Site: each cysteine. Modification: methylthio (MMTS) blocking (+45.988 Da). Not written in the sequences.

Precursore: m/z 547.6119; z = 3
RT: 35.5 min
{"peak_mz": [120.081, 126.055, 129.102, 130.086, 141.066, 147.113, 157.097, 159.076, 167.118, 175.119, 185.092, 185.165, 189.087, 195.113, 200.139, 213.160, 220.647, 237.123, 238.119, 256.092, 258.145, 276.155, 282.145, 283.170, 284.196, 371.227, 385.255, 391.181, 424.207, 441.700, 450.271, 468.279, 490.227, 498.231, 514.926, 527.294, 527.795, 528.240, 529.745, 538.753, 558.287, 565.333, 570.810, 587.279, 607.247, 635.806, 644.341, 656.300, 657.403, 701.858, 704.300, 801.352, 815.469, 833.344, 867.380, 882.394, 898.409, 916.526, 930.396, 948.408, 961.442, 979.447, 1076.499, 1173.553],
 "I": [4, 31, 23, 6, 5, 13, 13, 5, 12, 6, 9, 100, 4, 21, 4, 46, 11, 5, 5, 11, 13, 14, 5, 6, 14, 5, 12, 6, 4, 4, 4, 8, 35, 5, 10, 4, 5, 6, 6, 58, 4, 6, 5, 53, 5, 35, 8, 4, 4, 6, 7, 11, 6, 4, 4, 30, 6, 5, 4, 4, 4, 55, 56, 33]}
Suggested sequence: VIASPPPPPEQHDEK [high, 99%]
PTMs: none
Monoisotopic mass: 1639.8206 Da
Precursor mass error: -4.1 ppm
Matched intensity: 78%
Bond coverage: 12 of 14
Source protein: Uncharacterized protein (AXG93_2381s1380, A0A176VQ56)
Protein positions: 1296-1310
Organism: Marchantia polymorpha
Neutral mass: 1639.814 Da
Labelled peaks:
129.10 y1-H2O
130.09 y1-NH3
141.07 int(AS-H2O)
147.11 y1
157.10 int(SP-CO)
159.08 int(AS)
167.12 int(PP-CO)
185.09 int(SP)
185.17 a2
195.11 int(PP)
213.16 b2
258.15 y2-H2O
276.16 y2
282.15 int(SPP)
284.20 b3
371.23 b4
391.18 y3
441.70 y7++
450.27 b5-H2O
468.28 b5
490.23 y8++
528.24 y4
529.75 y9-H2O++
538.75 y9++
565.33 b6
587.28 y10++
607.25 int(PEQHD)
635.81 y11++
656.30 y5
704.30 int(PPEQHD)
882.39 y7
961.44 y8-H2O
979.45 y8
1076.50 y9
1173.55 y10

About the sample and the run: The sample was taken from Marchantia polymorpha. The sample was digested using trypsin. MS/MS on Orbitrap Exploris 480, fragmentation by HCD.